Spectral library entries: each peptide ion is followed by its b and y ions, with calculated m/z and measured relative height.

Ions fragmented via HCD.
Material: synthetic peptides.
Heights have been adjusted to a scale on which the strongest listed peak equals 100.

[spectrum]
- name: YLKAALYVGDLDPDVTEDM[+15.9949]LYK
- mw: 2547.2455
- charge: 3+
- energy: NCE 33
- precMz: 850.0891
1226.561: 100 <y10>
823.471: 95 <b7>
915.413: 95 <y7>
660.408: 90 <b6>
547.324: 88 <b5>
147.113: 82 <y1>
1014.481: 64 <y8>
310.176: 59 <y2>
1129.508: 58 <y9>
613.784: 49 <y10^2>
277.155: 46 <b2>
1094.588: 45 <b10>
476.287: 36 <b4>
922.540: 35 <b8>
685.323: 29 <y5>
814.365: 25 <y6>
570.296: 25 <y4>

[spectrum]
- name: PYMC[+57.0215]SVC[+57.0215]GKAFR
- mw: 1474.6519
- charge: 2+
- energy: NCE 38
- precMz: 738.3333
738.372: 100 <y6>
1084.503: 45 <y9>
261.123: 41 <b2>
1215.543: 39 <y10>
175.119: 29 <y1>
924.472: 23 <y8>
1378.606: 14 <y11>
837.440: 12 <y7>
322.187: 9 <y2>
578.341: 8 <y5>

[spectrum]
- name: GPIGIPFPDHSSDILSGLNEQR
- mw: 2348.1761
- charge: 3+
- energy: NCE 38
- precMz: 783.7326
155.081: 100 <b2>
325.187: 82 <b4>
803.401: 73 <y7>
1318.660: 48 <y12>
916.485: 47 <y8>
834.403: 46 <y15^2>
268.166: 40 <b3>
175.119: 40 <y1>
716.369: 36 <y6>
303.178: 32 <y2>
1231.628: 31 <y11>
1029.569: 24 <y9>
728.363: 23 <y13^2>
438.271: 19 <b5>
1455.719: 18 <y13>
546.263: 17 <y4>
956.463: 13 <y17^2>
717.357: 12 <b14^2>
1144.596: 12 <y10>
907.937: 12 <y16^2>
1667.798: 11 <y15>
432.220: 8 <y3>
659.347: 8 <y5>
785.876: 7 <y14^2>
1570.746: 6 <y14>
330.177: 2 <y5^2>

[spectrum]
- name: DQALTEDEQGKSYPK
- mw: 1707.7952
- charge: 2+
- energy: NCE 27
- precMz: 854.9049
315.130: 100 <b3>
1281.596: 92 <y11>
244.166: 63 <y2>
244.093: 57 <b2>
733.362: 45 <y13^2>
1180.548: 35 <y10>
1394.680: 33 <y12>
1051.505: 30 <y9>
697.844: 28 <y12^2>
797.391: 19 <y14^2>
428.214: 17 <b4>
936.479: 16 <y8>
494.261: 15 <y4>
679.377: 15 <y6>
641.302: 13 <y11^2>
529.262: 10 <b5>
407.229: 10 <y3>
807.436: 9 <y7>
1302.581: 7 <b12>
147.113: 4 <y1>
902.374: 3 <b8>
622.356: 3 <y5>
590.778: 3 <y10^2>
658.304: 3 <b6>
1215.549: 3 <b11>
1030.432: 3 <b9>
1087.454: 2 <b10>

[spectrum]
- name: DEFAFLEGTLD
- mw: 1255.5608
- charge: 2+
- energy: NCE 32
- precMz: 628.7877
245.077: 100 <b2>
247.129: 68 <y2>
392.145: 60 <b3>
463.182: 47 <b4>
134.045: 29 <y1>
610.251: 19 <b5>
723.335: 17 <b6>
647.325: 13 <y6>
534.241: 11 <y5>
852.377: 8 <b7>
405.198: 5 <y4>

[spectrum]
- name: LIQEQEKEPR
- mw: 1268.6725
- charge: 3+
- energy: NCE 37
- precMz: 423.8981
272.172: 100 <y2>
529.309: 17 <y4>
175.119: 14 <y1>
658.352: 12 <y5>
786.410: 12 <y6>
401.214: 11 <y3>
915.453: 9 <y7>
227.175: 2 <b2>
522.259: 2 <y8^2>
458.230: 1 <y7^2>
265.158: 1 <y4^2>
1043.512: 1 <y8>
393.709: 1 <y6^2>
578.801: 1 <y9^2>
329.680: 1 <y5^2>
355.234: 1 <b3>
741.378: 1 <b6>
136.589: 1 <y2^2>

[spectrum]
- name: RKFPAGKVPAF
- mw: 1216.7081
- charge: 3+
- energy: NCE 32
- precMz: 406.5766
166.086: 100 <y1>
442.777: 67 <b8^2>
334.176: 53 <y3>
393.243: 45 <b7^2>
432.272: 40 <b3>
285.203: 23 <b2>
265.166: 16 <b4^2>
657.383: 14 <b6>
526.822: 13 <b10^2>
216.640: 13 <b3^2>
785.478: 12 <b7>
300.684: 11 <b5^2>
237.123: 10 <y2>
491.303: 10 <b9^2>
600.362: 9 <b5>
618.361: 9 <y6>
884.547: 8 <b8>
689.398: 6 <y7>
329.195: 4 <b6^2>
529.325: 1 <b4>
561.340: 1 <y5>
143.105: 1 <b2^2>
467.263: 1 <y9^2>

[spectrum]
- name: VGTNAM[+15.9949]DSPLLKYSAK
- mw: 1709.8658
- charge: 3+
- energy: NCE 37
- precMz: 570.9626
468.245: 100 <y4>
919.561: 98 <y8>
596.340: 88 <y5>
709.424: 70 <y6>
305.182: 55 <y3>
460.284: 54 <y8^2>
157.097: 48 <b2>
503.800: 44 <y9^2>
147.113: 44 <y1>
1006.593: 37 <y9>
1121.620: 37 <y10>
218.150: 31 <y2>
634.831: 28 <y11^2>
822.508: 28 <y7>
561.314: 26 <y10^2>
670.350: 25 <y12^2>
258.145: 12 <b3>
727.371: 11 <y13^2>
1268.656: 7 <y11>
806.406: 6 <y15^2>
443.225: 5 <b5>
298.674: 5 <y5^2>
411.758: 4 <y7^2>
355.216: 4 <y6^2>
777.895: 3 <y14^2>
705.287: 3 <b7>
1339.693: 3 <y12>
372.188: 3 <b4>
792.319: 3 <b8>
590.260: 1 <b6>
1002.456: 1 <b10>

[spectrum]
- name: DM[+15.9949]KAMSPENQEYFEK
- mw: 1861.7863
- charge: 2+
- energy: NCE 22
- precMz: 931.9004
874.387: 100 <y14^2>
1183.527: 87 <y9>
1270.559: 56 <y10>
680.274: 53 <b6>
593.242: 50 <b5>
1401.599: 45 <y11>
800.869: 40 <y13^2>
586.287: 24 <y4>
462.202: 20 <b4>
263.070: 17 <b2>
1472.636: 16 <y12>
423.224: 14 <y3>

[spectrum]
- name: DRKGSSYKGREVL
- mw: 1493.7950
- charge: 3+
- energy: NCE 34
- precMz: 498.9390
573.336: 100 <y5>
701.430: 45 <y6>
794.379: 21 <b7>
461.741: 21 <b8^2>
351.219: 19 <y6^2>
132.102: 18 <y1>
632.823: 15 <b11^2>
682.357: 14 <b12^2>
631.316: 11 <b6>
432.751: 10 <y7^2>
864.494: 8 <y7>
544.284: 7 <b5>
612.341: 6 <y11^2>
476.267: 4 <y8^2>
272.135: 4 <b2>
457.252: 4 <b4>
397.693: 4 <b7^2>
568.302: 3 <b10^2>
548.293: 3 <y10^2>
400.230: 2 <b3>
272.646: 2 <b5^2>
231.170: 2 <y2>
519.783: 2 <y9^2>
951.526: 1 <y8>
316.162: 1 <b6^2>
490.251: 1 <b9^2>